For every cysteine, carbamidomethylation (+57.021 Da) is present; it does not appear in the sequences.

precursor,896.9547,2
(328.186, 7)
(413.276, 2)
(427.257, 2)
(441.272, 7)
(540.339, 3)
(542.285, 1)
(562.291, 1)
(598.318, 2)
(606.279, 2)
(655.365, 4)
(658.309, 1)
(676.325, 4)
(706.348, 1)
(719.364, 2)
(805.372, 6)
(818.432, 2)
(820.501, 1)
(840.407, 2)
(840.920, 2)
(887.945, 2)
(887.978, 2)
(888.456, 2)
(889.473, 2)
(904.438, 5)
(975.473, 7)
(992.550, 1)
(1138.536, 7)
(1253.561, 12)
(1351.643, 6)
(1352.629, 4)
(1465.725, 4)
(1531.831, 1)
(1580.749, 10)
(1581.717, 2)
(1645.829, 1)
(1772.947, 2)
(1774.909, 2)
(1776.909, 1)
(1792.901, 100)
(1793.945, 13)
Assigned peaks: 676.325 (y5+), 805.372 (y6+), 904.438 (y7+), 975.473 (y8+), 1138.536 (y9+), 1253.561 (y10+), 1352.629 (y11+), 1465.725 (y12+), 1580.749 (y13+), 840.407 (y14++), 328.186 (b3+), 441.272 (b4+), 540.339 (b5+), 655.365 (b6+), 818.432 (b7+), 889.473 (b8+), 658.309 (y5-H2O+), 413.276 (a4+), 887.945 (precursor-H2O++), 1792.901 (precursor+), 427.257 (int VDLV)
Top hit: IVDLVDYAVEEDREK
Certainty: very strong
Mods: none
Mass error: +3.2 ppm
Intensity explained: 81%
Bonds covered: 10 of 14

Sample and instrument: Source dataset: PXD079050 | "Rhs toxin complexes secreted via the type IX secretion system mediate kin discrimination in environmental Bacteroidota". Taxonomy: Chryseobacterium nematophagum. Experimental condition: material: culture supernatant (secreted proteins); time: overnight culture; extract: TCA precipitation. Protein cleavage by trypsin. Source instrument: timsTOF HT.